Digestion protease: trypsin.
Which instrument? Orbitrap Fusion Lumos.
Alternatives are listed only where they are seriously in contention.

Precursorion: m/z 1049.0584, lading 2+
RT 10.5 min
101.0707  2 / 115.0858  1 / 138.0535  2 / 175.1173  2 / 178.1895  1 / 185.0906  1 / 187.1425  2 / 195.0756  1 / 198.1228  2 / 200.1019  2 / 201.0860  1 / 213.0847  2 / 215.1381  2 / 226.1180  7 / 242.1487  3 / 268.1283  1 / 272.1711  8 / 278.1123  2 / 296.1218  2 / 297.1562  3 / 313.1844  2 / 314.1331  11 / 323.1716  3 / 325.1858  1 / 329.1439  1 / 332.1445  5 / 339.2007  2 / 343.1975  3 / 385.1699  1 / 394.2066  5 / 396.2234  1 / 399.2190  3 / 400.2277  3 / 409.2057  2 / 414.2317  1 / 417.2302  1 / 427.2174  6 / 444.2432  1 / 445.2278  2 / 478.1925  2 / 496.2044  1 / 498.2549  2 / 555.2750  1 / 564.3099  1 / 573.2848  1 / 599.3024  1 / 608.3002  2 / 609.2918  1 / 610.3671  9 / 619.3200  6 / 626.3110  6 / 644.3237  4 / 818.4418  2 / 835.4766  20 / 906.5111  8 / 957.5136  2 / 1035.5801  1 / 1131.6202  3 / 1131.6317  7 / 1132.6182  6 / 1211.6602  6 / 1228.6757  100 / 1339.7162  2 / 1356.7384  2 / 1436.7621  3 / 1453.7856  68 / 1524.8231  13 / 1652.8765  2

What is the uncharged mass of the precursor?
That works out to 2096.102 Da: (m/z − 1.00728) × 2.

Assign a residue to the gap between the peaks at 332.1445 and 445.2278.
Difference 113.0833, in line with leucine or isoleucine (L/I) (residue mass 113.0841).

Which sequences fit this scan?
ETTLQAPQPPQAPQPLQPR (confidence 0.99)

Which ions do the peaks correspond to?
imm(Q): 101.07
y1: 175.12
int. TL-CO: 187.14
int. PQ-CO: 198.12
int. QA: 200.10
b2-H2O: 213.08
int. TL: 215.14
int. PQ: 226.12
int. LQ: 242.15
y2: 272.17
int. QAP: 297.16
int. LQA: 313.18
b3-H2O: 314.13
int. PQP: 323.17
int. TLQ-H2O: 325.19
b3: 332.14
int. QPL: 339.20
int. TLQ: 343.20
int. APQP: 394.21
y3: 400.23
int. TLQA: 414.23
a4: 417.23
b4-H2O: 427.22
int. TTLQ: 444.24
b4: 445.23
b5-H2O: 555.28
int. PQPLQ: 564.31
b5: 573.28
y5: 610.37
int. PQPPQA: 619.32
b6-H2O: 626.31
b6: 644.32
y7-NH3: 818.44
y7: 835.48
y8: 906.51
y10: 1131.63
y11-NH3: 1211.66
y11: 1228.68
y12-NH3: 1339.72
y12: 1356.74
y13-NH3: 1436.76
y13: 1453.79
y14: 1524.82
y15: 1652.88